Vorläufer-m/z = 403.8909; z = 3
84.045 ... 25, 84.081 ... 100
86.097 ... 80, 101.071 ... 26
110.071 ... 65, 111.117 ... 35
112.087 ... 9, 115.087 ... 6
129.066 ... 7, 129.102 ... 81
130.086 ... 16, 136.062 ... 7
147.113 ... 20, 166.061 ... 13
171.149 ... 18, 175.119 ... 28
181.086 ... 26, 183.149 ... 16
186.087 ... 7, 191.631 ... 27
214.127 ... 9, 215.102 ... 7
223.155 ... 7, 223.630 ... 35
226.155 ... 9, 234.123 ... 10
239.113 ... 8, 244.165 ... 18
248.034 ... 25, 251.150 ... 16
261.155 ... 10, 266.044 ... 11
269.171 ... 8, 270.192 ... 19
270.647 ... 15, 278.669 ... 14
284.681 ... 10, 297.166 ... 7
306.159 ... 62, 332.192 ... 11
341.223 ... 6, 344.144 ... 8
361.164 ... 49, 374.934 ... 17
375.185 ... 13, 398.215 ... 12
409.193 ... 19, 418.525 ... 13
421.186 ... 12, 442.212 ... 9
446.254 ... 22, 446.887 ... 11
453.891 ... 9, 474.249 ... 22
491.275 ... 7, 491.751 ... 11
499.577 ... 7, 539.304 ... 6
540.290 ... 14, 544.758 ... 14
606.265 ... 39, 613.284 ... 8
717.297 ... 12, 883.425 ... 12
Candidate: KVVDEVHAAGGK - very high, 99%
Mass error: -0.4 ppm | Protein match: Old yellow enzyme (OYE)-family NADH:flavin oxidoreductase (CCNA_02213, A0A0H3C8H7) | Precursor neutral mass: 1208.651 Da | Order not fixed by the main ion series: K1-V2, D4-V6, H7-A8
Matched peaks: 84.045 Imm-E-H2O, 84.081 Imm-K-NH3, 110.071 Imm-H, 129.102 y1-H2O, 130.086 y1-NH3, 147.113 y1, 261.155 y3, 270.647 y6 2+, 332.192 y4, 398.215 precursor-NH3 3+, 442.212 y9 2+, 491.751 y10 2+, 540.290 y6, 883.425 y9
Further peaks fit a co-eluting peptide: RGM(ox)IQGQDMR/3 at m/z 403.19, with 175.119 y1, 214.127 b2, 306.159 y2, 361.164 b3, 421.186 y3, 474.249 b4, 606.265 y5

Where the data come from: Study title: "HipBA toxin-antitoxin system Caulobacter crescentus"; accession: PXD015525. Species sampled: Caulobacter vibrioides NA1000. The sample: strain: NA1000; material: cells; genotype: wild type; time: exponential phase; medium: PYE; extract: SCX fraction, IMAC phosphopeptide enrichment. The digesting enzyme was trypsin. The instrument was Q Exactive, and the fragmentation method was HCD.